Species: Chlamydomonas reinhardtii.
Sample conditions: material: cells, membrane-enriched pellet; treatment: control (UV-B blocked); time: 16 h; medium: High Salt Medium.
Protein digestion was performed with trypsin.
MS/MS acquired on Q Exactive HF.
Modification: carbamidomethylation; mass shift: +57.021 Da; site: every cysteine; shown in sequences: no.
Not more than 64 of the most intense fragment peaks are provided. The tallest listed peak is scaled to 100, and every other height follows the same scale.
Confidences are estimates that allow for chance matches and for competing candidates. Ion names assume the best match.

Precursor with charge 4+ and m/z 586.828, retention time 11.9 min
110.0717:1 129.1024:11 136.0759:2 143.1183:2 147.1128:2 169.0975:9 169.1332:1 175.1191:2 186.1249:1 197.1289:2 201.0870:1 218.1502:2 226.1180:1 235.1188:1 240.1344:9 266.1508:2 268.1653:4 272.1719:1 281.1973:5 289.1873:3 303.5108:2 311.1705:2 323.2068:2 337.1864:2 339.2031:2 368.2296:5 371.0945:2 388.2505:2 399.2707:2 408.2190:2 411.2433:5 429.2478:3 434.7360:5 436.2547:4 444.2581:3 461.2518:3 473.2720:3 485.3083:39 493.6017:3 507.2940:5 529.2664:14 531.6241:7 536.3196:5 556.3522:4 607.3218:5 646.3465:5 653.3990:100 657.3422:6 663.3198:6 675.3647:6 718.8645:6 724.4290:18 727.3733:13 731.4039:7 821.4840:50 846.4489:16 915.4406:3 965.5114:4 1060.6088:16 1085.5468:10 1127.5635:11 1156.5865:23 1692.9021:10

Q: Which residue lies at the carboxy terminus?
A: K = lysine.

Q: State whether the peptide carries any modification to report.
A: No modifications to list.

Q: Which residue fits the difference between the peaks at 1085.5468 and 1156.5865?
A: The gap is 71.0397, which matches alanine (A), residue mass 71.0371.

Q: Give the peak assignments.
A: 653.3990 is y7 | 821.4840 is y9 | 485.3083 is y5 | 1156.5865 is b11 | 724.4290 is y8 | 1060.6088 is y12 | 846.4489 is b17++ | 529.2664 is b5 | 129.1024 is y1-H2O | 1085.5468 is b10 | 169.0975 is int. PA | 240.1344 is b2-H2O | 507.2940 is int. PAPVAA | 368.2296 is int. AKPA | 411.2433 is y9++ | 436.2547 is int. PAPVA | 556.3522 is y6 | 268.1653 is int. APV | 289.1873 is y3 | 461.2518 is b13+++ | 339.2031 is int. APVA | 218.1502 is y2 | 388.2505 is y4 | 147.1128 is y1 | 311.1705 is int. AAPA | 266.1508 is int. PAP | 337.1864 is int. PAAP | 197.1289 is int. PV | 201.0870 is int. EA | 169.1332 is int. PV-CO

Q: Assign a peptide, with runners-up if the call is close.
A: KEEAAKAEEVAKPAAPAPAPVAAK
Confidence in the match: almost certain
Could also be: n/a